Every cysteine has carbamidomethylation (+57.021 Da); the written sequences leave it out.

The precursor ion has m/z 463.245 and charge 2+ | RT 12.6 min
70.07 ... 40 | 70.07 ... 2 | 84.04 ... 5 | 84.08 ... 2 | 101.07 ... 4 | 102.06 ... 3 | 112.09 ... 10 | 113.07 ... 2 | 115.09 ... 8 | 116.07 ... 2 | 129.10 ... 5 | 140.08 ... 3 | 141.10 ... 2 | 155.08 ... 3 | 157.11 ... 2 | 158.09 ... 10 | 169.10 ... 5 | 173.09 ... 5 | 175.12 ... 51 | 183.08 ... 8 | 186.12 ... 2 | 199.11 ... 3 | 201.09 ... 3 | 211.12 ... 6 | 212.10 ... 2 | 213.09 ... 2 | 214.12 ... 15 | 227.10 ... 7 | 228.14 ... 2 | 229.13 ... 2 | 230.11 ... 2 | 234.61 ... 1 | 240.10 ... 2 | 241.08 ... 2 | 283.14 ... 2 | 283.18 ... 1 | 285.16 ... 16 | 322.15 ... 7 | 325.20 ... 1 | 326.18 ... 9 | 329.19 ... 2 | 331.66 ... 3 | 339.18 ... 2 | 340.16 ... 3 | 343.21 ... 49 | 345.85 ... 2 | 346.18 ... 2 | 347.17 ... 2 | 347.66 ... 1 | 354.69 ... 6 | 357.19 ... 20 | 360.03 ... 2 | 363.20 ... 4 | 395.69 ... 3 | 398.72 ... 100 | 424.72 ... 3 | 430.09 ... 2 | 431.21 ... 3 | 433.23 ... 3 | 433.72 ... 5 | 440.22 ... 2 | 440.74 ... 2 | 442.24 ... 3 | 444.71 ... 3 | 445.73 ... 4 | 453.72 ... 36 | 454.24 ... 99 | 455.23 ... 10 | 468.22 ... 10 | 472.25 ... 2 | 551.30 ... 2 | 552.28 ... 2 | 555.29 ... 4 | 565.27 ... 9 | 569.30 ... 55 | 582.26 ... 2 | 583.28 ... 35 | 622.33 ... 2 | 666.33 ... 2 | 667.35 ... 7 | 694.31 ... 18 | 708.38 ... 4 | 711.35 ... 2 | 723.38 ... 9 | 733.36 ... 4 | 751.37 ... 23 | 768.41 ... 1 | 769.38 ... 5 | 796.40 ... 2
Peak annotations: 175.12 y1 +R, 343.21 y3 +PA, 472.25 y4 +E, 569.30 y5 +P, 285.16 y5(2+), 363.20 y6(2+) +R, 398.72 y7(2+) +A, 201.09 b2 +EA, 357.19 b3 +R, 454.24 b4 +P, 583.28 b5 +E, 751.37 b7 +PA, 157.11 y1-H2O, 158.09 y1-NH3, 228.14 y2-H2O, 229.13 y2-NH3, 325.20 y3-H2O, 326.18 y3-NH3, 551.30 y5-H2O, 552.28 y5-NH3, 708.38 y6-NH3, 354.69 y6-NH3(2+), 183.08 b2-H2O, 339.18 b3-H2O, 340.16 b3-NH3, 565.27 b5-H2O, 283.14 b5-H2O(2+), 331.66 b6-H2O(2+), 733.36 b7-H2O, 102.06 a1, 173.09 a2, 329.19 a3, 555.29 a5, 723.38 a7, 141.10 internal PA-CO, 169.10 internal PA, 199.11 internal PE-CO, 227.10 internal PE, 70.07 P immonium, 84.04 E-H2O immonium, 112.09 R-NH3 immonium
Leading candidate: EARPEPAR, confident
PTMs: none
Share of listed intensity explained: 75%
Backbone bonds with an ion: 6 of 7
Observed mass: 924.475 Da
Termini: one end was not made by the enzyme
Residues the ladder does not order: P6-A7

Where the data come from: The sample analysed here came from Homo sapiens. The study examines how the E3 ubiquitin ligase SMURF2 regulates the RNA editing enzyme ADAR1p110 and its protein-protein interactions. Tagged ADAR1p110 or MYC-tagged proteins were immunoprecipitated from transduced HEK-293T cells and the co-purified proteins were identified by LC-MS/MS. Recorded for this sample: strain: HEK-293T; material: cells. Proteins were subjected to digestion with trypsin. Note that the data were acquired on Q Exactive with HCD fragmentation.